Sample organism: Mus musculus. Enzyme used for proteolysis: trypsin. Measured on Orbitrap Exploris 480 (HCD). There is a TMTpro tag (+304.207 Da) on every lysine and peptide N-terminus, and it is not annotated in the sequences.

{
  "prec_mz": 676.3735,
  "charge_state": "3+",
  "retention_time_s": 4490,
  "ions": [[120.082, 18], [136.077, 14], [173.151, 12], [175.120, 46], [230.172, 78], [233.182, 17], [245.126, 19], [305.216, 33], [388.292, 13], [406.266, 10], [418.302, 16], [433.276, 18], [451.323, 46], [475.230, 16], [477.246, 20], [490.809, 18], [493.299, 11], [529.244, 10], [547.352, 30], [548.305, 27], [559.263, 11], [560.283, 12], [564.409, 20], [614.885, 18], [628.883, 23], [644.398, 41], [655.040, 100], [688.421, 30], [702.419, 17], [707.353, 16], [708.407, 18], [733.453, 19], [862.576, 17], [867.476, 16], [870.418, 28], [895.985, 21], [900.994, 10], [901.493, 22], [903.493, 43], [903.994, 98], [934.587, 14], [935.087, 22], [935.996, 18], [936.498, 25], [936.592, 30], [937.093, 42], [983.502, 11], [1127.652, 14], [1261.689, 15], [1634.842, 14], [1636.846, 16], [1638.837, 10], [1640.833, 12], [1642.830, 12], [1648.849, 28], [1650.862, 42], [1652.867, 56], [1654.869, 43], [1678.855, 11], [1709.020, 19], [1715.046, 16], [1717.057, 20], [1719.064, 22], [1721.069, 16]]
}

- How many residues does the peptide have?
  Its length is 12 residues.

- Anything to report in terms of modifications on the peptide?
  Yes, namely oxidation on M7.

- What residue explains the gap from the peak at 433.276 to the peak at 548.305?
  The residue matching the gap of 115.029 is aspartate (D), residue mass 115.027.

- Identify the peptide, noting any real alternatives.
  QDKIYFM(ox)AGSSR
Confidence in the match: 0.99
Other contenders: none close

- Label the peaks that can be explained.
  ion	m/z
immonium F	120.082
immonium Y	136.077
y1	175.120
y2-NH3	245.126
intact tag	305.216
b1	433.276
y5	477.246
b3^2+	490.809
b4^2+	547.352
b2	548.305
y6-CH4SO	560.283
b5^2+	628.883
parent-CH4SO^3+	655.040
b6^2+	702.419
y7-CH4SO	707.353
y8-CH4SO	870.418
y9-CH4SO	983.502

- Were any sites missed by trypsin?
  The enzyme failed to cut after K3, giving a count of 1.

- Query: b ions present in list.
  b1, b2, b3, b4, b5 and b6.

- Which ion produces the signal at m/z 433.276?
  Ion b1 is the peak at m/z 433.276: the first residue (Q), charge 1+.

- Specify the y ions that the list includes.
  y1 and y5.